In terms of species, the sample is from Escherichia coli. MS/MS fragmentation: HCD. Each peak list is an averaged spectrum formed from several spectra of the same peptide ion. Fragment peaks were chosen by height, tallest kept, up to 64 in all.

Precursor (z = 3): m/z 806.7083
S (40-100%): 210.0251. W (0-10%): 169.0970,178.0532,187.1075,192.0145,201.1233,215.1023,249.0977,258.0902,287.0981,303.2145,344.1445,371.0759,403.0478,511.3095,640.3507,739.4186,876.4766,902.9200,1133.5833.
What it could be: {"VDLDGNPC(cam)GELDEQHVEHARK": "90%"}
Modifications: carbamidomethylation on C8 | Chemical formula: C99H156N32O37S | Theoretical neutral mass: 2417.1030 Da | Matched intensity: 15% | Backbone bonds with an ion: 8 of 20 | Organism: Escherichia coli | Residues the ladder does not order: V1-D2, L3-N6, P7-D12, E13-Q14, H18-A19, R20-K21
Ions assigned: 902.9200 (y15(2+)); 215.1023 (b2); 511.3095 (y4); 640.3507 (y5); 187.1075 (a2); 1133.5833 (y9); 876.4766 (y7); 739.4186 (y6); 303.2145 (y2)